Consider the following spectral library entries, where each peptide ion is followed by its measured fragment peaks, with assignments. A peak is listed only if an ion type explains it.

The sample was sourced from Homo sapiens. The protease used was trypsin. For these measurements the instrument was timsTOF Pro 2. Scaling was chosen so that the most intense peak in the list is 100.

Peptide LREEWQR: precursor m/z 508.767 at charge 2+
253.169 1 b2-NH3
371.236 1 a3
472.225 1 y3-NH3
489.253 2 y3
528.276 6 b4
618.299 3 y4
686.359 2 a5
714.354 7 b5
729.334 2 y5-H2O
747.339 10 y5
814.415 4 a6
824.409 1 b6-H2O
842.418 3 b6
886.417 6 y6-NH3
1016.521 100 prec
Probability correct: 0.99